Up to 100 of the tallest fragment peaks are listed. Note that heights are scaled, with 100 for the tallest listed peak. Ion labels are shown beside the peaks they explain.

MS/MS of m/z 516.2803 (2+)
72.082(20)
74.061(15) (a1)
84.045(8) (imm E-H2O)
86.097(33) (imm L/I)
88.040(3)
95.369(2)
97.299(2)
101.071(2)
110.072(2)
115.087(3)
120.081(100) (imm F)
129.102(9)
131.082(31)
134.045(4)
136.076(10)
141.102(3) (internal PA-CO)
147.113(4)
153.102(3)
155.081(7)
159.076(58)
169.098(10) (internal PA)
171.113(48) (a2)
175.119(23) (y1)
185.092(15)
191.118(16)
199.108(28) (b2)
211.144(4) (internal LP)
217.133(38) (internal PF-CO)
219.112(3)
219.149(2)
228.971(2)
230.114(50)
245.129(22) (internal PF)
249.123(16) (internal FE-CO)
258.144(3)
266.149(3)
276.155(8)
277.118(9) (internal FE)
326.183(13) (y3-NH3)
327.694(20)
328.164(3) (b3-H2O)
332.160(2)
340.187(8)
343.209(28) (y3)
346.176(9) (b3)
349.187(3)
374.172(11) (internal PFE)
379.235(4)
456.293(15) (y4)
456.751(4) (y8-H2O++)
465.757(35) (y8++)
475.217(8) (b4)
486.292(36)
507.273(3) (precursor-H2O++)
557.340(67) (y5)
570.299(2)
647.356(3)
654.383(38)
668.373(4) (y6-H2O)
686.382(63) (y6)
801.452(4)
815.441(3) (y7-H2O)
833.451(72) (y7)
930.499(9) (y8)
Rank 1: TPFETLPAR
ID confidence: 99%
Modifications: none | Calculated mass: 1030.5447 Da | Share of listed intensity explained: 65% | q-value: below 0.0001 | Source protein: Sulfite reductase, beta subunit (cysI, A0A0H3C5T3) | Position in protein: 296-304 | Order not fixed by the main ion series: P7-A8

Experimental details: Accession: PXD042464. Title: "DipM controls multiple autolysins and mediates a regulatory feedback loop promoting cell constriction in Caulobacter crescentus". Species sampled: Caulobacter vibrioides. Sample conditions: strain: NA1000 derivative; material: cells; extract: anti-FLAG co-immunoprecipitation after formaldehyde crosslinking. The digest was prepared with trypsin. How were the spectra acquired? On Q Exactive Plus, using HCD.